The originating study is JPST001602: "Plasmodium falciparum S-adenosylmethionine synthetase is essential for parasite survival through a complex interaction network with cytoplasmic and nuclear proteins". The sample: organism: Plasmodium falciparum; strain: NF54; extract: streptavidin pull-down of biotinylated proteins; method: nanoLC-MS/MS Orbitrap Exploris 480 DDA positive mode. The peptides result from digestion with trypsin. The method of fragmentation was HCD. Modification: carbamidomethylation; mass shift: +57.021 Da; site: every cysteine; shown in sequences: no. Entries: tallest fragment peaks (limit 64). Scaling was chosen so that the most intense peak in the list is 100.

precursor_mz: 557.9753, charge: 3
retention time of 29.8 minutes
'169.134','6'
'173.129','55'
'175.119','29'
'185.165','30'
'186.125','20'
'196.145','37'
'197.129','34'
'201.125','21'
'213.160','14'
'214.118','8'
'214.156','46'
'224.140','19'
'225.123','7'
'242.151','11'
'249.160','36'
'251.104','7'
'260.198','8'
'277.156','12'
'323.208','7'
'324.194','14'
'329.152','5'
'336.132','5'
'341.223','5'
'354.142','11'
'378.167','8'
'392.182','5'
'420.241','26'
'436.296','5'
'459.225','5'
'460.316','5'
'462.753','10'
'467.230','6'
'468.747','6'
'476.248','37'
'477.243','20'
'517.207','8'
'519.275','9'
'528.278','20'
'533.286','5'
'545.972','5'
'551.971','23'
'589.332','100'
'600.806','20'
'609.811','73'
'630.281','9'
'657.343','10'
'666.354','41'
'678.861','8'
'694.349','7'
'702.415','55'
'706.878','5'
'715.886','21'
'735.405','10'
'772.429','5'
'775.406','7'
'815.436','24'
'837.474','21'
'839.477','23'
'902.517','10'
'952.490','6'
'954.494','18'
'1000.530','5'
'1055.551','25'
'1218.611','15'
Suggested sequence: QIVLYTDHIITAER
Probability correct: 99%
Alternatives: none
Molecular formula: C75H122N20O23
Theoretical neutral mass: 1670.8992 Da
Precursor mass error: +2.9 ppm
Explained intensity: 73%
Bond coverage: 11 of 13
Matched peaks:
m/z 175.119: y1 +R
m/z 476.248: y4 +TAE
m/z 589.332: y5 +I
m/z 702.415: y6 +I
m/z 839.477: y7 +H
m/z 420.241: y7++
m/z 954.494: y8 +D
m/z 1055.551: y9 +T
m/z 528.278: y9++
m/z 1218.611: y10 +Y
m/z 609.811: y10++
m/z 666.354: y11++ +L
m/z 715.886: y12++ +V
m/z 772.429: y13++ +I
m/z 242.151: b2 +QI
m/z 341.223: b3 +V
m/z 459.225: y4-NH3
m/z 468.747: y8-H2O++
m/z 519.275: y9-H2O++
m/z 600.806: y10-H2O++
m/z 657.343: y11-H2O++
m/z 706.878: y12-H2O++
m/z 224.140: b2-H2O
m/z 225.123: b2-NH3
m/z 323.208: b3-H2O
m/z 324.194: b3-NH3
m/z 436.296: b4-H2O
m/z 815.436: b7-H2O
m/z 952.490: b8-H2O
m/z 477.243: b8-NH3++
m/z 533.286: b9-H2O++
m/z 214.156: a2
m/z 551.971: parent-H2O+++
m/z 185.165: int. IV-CO
m/z 213.160: int. IV
m/z 249.160: int. LY-CO
m/z 277.156: int. LY
m/z 336.132: int. TDH-H2O
m/z 354.142: int. TDH
m/z 517.207: int. YTDH